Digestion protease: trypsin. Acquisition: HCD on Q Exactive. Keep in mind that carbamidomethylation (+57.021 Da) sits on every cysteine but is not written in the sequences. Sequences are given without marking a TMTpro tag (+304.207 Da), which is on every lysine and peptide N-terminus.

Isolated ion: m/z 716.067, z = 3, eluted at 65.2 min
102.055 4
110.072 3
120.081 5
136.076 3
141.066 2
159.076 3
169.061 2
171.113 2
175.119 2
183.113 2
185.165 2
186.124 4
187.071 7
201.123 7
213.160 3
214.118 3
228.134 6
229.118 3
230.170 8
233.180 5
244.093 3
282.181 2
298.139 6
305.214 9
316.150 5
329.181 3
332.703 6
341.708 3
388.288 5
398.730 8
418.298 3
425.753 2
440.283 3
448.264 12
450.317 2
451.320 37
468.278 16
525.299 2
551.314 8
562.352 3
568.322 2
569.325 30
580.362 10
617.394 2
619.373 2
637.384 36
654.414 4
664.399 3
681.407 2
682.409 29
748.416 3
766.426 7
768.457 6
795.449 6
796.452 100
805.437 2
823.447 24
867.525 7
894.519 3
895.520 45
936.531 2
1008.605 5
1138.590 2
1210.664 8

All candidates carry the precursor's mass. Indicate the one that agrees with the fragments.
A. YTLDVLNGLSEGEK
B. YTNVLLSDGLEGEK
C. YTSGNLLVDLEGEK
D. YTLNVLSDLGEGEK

D. Matched ions (b and y): 7 for A, 11 for B, 6 for C and 14 for D.

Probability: 99%
Ions assigned:
m/z 102.055: imm. E
m/z 136.076: imm. Y
m/z 159.076: internal GE-28
m/z 169.061: internal GE-18
m/z 171.113: internal LG
m/z 183.113: internal LS-18
m/z 185.165: internal VL-28
m/z 186.124: internal NV-28
m/z 187.071: internal GE
m/z 201.123: internal LS
m/z 213.160: internal VL
m/z 214.118: internal NV
m/z 228.134: internal LN
m/z 229.118: internal DL
m/z 244.093: internal GEG
m/z 298.139: internal LSD-18
m/z 305.214: whole tag
m/z 316.150: internal LSD
m/z 329.181: internal TLN
m/z 440.283: a1
m/z 451.320: y1
m/z 468.278: b1
m/z 551.314: b2-18
m/z 562.352: y2-18
m/z 569.325: b2
m/z 580.362: y2
m/z 619.373: y3-18
m/z 637.384: y3
m/z 654.414: a3
m/z 664.399: b3-18
m/z 682.409: b3
m/z 748.416: y4-18
m/z 766.426: y4
m/z 768.457: a4
m/z 796.452: b4
m/z 805.437: y5-18
m/z 823.447: y5
m/z 867.525: a5
m/z 895.520: b5
m/z 936.531: y6
m/z 1008.605: b6
m/z 1138.590: y8
m/z 1210.664: b8